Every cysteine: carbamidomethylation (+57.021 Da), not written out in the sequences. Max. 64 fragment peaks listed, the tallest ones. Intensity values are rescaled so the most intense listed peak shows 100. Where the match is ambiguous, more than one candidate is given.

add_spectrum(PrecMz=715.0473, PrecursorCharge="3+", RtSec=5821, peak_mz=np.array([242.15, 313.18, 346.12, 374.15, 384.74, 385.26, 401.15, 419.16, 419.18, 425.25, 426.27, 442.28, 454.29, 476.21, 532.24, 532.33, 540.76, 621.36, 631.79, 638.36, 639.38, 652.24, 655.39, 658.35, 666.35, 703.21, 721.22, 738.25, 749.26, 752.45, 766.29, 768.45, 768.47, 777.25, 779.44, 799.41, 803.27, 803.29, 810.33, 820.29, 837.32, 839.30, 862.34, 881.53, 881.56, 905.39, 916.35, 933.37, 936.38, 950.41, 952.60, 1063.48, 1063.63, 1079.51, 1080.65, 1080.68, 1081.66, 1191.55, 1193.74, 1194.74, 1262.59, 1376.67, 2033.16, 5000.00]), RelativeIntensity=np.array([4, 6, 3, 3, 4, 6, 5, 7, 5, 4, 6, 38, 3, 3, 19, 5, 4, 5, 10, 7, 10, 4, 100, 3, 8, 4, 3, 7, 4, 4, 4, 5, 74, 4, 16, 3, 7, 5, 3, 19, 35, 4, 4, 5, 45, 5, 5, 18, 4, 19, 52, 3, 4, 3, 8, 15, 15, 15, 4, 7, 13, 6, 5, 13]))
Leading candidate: ANDYCNVILQALINVGPLR (secure, 99%)
Chemical formula: C94H155N27O28S
Calculated monoisotopic mass: 2142.1256 Da
Precursor error: -2.6 ppm
Backbone bonds with an ion: 10 of 18
Source protein: Ubiquitin carboxyl-terminal hydrolase 39 (EDS130_LOCUS5404, A0A813TB81)
Location: 192-210
Stretches of unproven order: A1-N6, N14-V15, P17-R19
Peak identities:
| m/z | ion |
|---|---|
| 242.15 | internal-LQ |
| 374.15 | internal-CNV |
| 384.74 | y7^2 |
| 385.26 | y3 |
| 425.25 | y4-17 |
| 426.27 | internal-ILQA |
| 442.28 | y4 |
| 638.36 | y6-17 |
| 655.39 | y6 |
| 738.25 | b6 |
| 768.47 | y7 |
| 820.29 | b7-17 |
| 837.32 | b7 |
| 881.56 | y8 |
| 933.37 | b8-17 |
| 950.41 | b8 |
| 952.60 | y9 |
| 1063.63 | y10-17 |
| 1080.65 | y10 |
| 1191.55 | b10 |
| 1193.74 | y11 |
| 1262.59 | b11 |

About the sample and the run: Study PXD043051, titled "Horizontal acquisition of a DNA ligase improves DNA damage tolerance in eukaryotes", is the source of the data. Organism(s): Adineta vaga. Experimental condition: material: whole animal soluble protein extract. Proteolytic enzyme: trypsin. Instrument of acquisition: timsTOF Pro.